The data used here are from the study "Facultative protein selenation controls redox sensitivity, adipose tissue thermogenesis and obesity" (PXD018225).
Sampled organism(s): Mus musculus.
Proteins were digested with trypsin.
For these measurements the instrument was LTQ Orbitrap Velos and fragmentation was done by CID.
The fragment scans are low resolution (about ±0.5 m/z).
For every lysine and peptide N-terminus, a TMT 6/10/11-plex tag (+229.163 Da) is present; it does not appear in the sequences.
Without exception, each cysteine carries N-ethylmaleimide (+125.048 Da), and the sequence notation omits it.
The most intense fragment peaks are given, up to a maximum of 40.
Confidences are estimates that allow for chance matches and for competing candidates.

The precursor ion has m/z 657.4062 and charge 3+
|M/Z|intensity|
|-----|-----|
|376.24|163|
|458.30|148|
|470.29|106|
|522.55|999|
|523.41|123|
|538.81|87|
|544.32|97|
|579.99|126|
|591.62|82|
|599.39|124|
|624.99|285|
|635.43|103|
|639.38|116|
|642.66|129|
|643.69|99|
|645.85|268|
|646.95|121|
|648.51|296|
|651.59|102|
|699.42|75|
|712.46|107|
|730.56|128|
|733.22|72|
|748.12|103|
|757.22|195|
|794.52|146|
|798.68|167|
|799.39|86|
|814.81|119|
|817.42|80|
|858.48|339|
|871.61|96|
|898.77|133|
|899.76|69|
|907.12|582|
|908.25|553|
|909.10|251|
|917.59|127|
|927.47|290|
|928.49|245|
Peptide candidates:
* LDQLIDFYKK, probability 98%
Mods: only the fixed ones; Molecular formula: C85[13C]12H155N16[15N]3O23; Mass error: +5.6 ppm; Explained intensity: 29%; Bonds covered: 6 of 9; Protein's organism: Mus musculus; Observed mass: 1969.197 Da; Stretches of unproven order: Q3-L4, F7-K9
Fragment matches:
376.24	y1
458.30	b2
522.55	y4++
579.99	y5++
651.59	prec-H2O+++
699.42	b4
757.22	y8++
814.81	y9++
927.47	b6